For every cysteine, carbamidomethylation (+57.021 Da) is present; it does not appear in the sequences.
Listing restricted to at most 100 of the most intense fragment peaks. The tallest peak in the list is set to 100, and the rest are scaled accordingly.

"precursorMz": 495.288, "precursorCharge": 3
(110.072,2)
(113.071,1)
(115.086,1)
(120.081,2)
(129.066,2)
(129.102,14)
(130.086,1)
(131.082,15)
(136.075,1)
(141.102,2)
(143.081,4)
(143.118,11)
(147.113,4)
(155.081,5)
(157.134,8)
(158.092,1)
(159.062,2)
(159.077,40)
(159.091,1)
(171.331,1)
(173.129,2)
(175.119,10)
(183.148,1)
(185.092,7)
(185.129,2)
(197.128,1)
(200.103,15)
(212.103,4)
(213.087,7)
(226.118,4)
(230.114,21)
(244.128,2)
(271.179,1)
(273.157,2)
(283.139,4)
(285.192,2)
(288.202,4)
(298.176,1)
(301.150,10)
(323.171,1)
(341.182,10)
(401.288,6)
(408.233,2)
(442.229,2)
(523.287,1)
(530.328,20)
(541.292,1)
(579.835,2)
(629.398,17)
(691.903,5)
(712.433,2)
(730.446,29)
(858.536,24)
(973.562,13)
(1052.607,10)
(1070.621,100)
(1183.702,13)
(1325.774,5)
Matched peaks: int. AA-CO (115.086) | int. GA (129.066) | a2 (131.082) | int. AA (143.081) | int. AL-CO (157.134) | y1-NH3 (158.092) | b2 (159.077) | y1 (175.119) | int. PD-CO (185.092) | int. AL (185.129) | int. GAA (200.103) | b3-H2O (212.103) | int. PD (213.087) | b3 (230.114) | int. DK (244.128) | y2-NH3 (271.179) | a4 (273.157) | b4-H2O (283.139) | y2 (288.202) | b4 (301.150) | int. PDK (341.182) | y3 (401.288) | int. PDKT (442.229) | y4 (530.328) | y5 (629.398) | y13++ (691.903) | y6-H2O (712.433) | y6 (730.446) | y7 (858.536) | y8 (973.562) | y9-H2O (1052.607) | y9 (1070.621) | y10 (1183.702) | y12 (1325.774)
Candidate sequences: {"TGAALPDKTVEILR": 0.99}
Modified residues: none
Matched intensity: 86%
Bond coverage: 13 of 13
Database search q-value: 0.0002
Protein's organism: Verticillium dahliae
Measured neutral mass: 1482.842 Da
Stretches of unproven order: none

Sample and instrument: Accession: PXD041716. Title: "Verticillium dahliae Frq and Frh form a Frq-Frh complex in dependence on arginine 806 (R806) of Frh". Source organism: Verticillium dahliae JR2. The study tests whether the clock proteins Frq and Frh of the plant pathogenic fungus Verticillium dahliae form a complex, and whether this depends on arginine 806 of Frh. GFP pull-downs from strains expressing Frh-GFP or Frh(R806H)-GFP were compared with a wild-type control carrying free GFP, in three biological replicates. Experimental condition: strain: JR2; material: mycelium; medium: simulated xylem medium; time: 2 days; extract: GFP pull-down eluate. Digestion: trypsin. Instrument of acquisition: Q Exactive HF. Multiply charged fragments may be listed at their singly charged m/z, since the data were charge-deconvoluted.